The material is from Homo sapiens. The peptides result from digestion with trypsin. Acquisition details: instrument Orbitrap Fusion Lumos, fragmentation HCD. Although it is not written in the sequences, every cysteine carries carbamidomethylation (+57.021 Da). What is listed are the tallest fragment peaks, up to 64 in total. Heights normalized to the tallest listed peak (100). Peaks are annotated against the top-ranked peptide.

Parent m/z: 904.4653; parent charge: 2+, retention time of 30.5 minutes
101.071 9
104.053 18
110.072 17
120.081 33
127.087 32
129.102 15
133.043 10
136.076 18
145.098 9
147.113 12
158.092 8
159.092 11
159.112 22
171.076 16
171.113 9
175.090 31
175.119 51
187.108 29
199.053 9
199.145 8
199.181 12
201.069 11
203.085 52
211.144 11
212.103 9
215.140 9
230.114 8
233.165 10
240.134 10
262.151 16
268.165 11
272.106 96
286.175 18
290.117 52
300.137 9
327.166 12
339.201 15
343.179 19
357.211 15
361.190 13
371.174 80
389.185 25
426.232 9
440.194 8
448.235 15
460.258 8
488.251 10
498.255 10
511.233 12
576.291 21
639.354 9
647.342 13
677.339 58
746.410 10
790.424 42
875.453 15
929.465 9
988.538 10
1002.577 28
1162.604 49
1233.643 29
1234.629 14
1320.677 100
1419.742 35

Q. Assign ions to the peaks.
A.
101.071 imm. Q
104.053 imm. M
133.043 imm. C(cam)
158.092 y1-NH3+
159.112 internal-SV-CO
175.090 a2+
175.119 y1+
187.108 internal-SV
199.145 internal-VV
203.085 b2+
212.103 internal-TQ-H2O
215.140 internal-LT
230.114 internal-TQ
268.165 internal-SVV-H2O
272.106 b3-H2O+
286.175 internal-SVV
290.117 b3+
357.211 internal-VVSA
361.190 a4+
371.174 b4-H2O+
389.185 b4+
448.235 y3+
460.258 a5+
488.251 b5+
576.291 y4+
677.339 y5+
790.424 y6+
1002.577 y8+
1162.604 y9+
1233.643 y10+
1320.677 y11+
1419.742 y12+

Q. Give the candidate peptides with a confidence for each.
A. AMSVVSACVLLTQCLR
Confidence in the match: 99%
Also possible: none in contention

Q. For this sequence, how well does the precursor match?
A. By calculation the m/z is 904.4650, which means an error of +0.3 ppm.

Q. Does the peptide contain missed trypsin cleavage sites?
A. Zero missed sites.

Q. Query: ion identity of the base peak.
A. m/z 1320.677, ion y11+, the last 11 residues (SACVLLTQCLR), charge 1+.